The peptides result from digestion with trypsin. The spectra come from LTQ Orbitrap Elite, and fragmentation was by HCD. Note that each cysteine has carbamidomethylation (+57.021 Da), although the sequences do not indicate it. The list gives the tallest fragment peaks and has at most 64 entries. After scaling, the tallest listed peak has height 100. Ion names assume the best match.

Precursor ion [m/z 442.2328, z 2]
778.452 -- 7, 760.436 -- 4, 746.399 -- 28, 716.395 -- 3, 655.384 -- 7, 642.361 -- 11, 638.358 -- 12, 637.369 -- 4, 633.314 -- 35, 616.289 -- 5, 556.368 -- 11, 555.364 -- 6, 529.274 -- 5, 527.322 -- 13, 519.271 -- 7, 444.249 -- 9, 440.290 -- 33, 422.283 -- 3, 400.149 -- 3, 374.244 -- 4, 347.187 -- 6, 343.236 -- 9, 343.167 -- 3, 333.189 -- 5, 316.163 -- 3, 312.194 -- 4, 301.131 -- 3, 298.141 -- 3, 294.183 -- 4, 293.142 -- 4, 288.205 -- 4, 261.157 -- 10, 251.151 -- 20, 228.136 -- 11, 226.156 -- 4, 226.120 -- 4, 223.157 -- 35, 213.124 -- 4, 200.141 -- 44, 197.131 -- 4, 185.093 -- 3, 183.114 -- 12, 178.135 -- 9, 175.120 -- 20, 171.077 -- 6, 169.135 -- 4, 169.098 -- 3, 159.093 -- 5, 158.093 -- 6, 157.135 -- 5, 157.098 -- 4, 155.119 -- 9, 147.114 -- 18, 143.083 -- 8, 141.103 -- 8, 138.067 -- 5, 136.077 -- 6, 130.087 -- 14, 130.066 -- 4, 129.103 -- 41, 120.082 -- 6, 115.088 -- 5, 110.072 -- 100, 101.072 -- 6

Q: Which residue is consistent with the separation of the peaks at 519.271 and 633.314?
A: Gap of 114.043 observed, consistent with residue mass 114.043 for asparagine (N).

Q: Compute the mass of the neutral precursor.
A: 882.451 Da, found by subtracting 1.00728 from the m/z and multiplying the difference by 2.

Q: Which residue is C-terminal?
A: Residue: arginine (R).

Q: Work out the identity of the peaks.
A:
175.12: y1+ +R
333.19: y3+ +SA
519.27: y4+ +W
633.31: y5+ +N
746.40: y6+ +L
251.15: b2+ +HL
158.09: y1-NH3+
316.16: y3-NH3+
616.29: y5-NH3+
347.19: b3-H2O+
223.16: a2+
110.07: immonium H
159.09: immonium W

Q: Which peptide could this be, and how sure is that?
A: HLNWSAR (confident)

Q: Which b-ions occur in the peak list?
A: b2.